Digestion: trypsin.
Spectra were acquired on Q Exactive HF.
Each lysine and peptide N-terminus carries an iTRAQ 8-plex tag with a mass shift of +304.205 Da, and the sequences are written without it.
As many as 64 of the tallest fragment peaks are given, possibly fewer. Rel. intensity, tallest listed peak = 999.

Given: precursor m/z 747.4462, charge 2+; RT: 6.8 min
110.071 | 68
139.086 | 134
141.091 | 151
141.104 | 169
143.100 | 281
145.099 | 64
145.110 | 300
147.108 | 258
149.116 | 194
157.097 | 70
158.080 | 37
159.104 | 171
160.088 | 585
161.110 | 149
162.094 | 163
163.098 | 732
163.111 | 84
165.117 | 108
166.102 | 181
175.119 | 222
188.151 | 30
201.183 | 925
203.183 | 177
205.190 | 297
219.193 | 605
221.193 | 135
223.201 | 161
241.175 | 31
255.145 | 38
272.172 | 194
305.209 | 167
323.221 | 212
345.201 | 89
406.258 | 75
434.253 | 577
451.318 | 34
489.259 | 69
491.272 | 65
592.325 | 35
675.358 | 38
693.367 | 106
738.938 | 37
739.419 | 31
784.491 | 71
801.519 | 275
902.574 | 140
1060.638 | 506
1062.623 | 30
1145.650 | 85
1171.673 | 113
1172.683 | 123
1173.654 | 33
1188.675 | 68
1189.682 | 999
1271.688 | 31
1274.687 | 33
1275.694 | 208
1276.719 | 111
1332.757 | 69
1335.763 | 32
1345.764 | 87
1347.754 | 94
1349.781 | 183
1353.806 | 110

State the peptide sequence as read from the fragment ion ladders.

Precursor at m/z 747.4462 and 2+, hence neutral mass 1492.878 Da.

Start at 19.018 (water plus a proton) and follow the y series from the C-terminus:
y1 175.119: +156.101 = R
y2 272.172: +97.053 = P
y4 801.519: +529.347 = maybe K(+304.21) + P; order not shown
y5 902.574: +101.055 = T
y7 1060.638: +158.064 = maybe A + S, or G + T; order not shown
What remains between the final y ion and the whole peptide (MH+)? 433.25 = E with the terminal +304.21

b series, reading in from the N-terminus, initial value a proton (1.007):
b1 434.253: +433.246 = E with the terminal +304.21
b2 491.272: +57.019 = G
b3 592.325: +101.053 = T
b4 693.367: +101.042 = T

These singly charged ions give only part of the sequence: EGTT<529.347>PR.

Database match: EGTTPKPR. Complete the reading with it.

Gap 529.347 -> PK[iTRAQ8plex] (529.353)
Its calculated mass is 1492.882 Da, and the precursor gives 1492.878.

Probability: 0.99
Fragment matches: 175.119 [y1 +R] | 272.172 [y2 +P] | 801.519 [y4 +PK] | 902.574 [y5 +T] | 1060.638 [y7 +GT] | 434.253 [b1 +E] | 491.272 [b2 +G] | 592.325 [b3 +T] | 693.367 [b4 +T] | 255.145 [y2-NH3] | 784.491 [y4-NH3] | 675.358 [b4-H2O] | 406.258 [a1] | 738.938 [p-NH3^2+] | 305.209 [tag ion]